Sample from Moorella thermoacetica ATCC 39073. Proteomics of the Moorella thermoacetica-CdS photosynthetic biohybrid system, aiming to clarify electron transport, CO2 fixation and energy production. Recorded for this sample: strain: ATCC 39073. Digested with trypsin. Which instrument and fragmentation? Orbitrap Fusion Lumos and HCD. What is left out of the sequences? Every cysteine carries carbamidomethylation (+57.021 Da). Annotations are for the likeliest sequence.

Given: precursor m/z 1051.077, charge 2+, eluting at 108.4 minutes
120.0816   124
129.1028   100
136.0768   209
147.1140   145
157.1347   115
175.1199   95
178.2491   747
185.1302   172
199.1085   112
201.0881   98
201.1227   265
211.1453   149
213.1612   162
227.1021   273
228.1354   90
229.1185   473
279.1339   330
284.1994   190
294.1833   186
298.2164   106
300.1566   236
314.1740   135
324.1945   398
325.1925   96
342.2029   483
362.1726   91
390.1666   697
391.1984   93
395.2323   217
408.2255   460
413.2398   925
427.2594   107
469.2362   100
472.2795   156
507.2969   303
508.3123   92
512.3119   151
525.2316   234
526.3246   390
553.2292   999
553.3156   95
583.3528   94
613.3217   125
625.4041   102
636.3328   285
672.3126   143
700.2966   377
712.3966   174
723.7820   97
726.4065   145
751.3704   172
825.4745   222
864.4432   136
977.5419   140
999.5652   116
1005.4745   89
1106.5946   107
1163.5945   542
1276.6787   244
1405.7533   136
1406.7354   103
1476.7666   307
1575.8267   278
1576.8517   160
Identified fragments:
147.1140 y1 +K
294.1833 y2 +F
408.2255 y3 +N
507.2969 y4 +V
636.3328 y5 +E
751.3704 y6 +D
864.4432 y7 +L
977.5419 y8 +L
1106.5946 y9 +E
1163.5945 y10 +G
1276.6787 y11 +L
1476.7666 y13 +AE
1575.8267 y14 +V
229.1185 b2 +EV
342.2029 b3 +L
413.2398 b4 +A
526.3246 b5 +I
625.4041 b6 +V
825.4745 b8 +AE
129.1028 y1-H2O
391.1984 y3-NH3
324.1945 b3-H2O
395.2323 b4-H2O
508.3123 b5-H2O
1576.8517 b15-H2O
201.1227 a2
157.1347 internal-LA-CO
185.1302 internal-LA
201.0881 internal-AE
213.1612 internal-VL
284.1994 internal-VLA
300.1566 internal-VAE
314.1740 internal-AEL
120.0816 imm. F
Call: EVLAIVAELGELLDEVNFK
Certainty: 99%
Mods: none
Monoisotopic mass: 2100.1354 Da
Intensity explained: 57%
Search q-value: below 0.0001
Residues the ladder does not order: E1-V2, A7-E8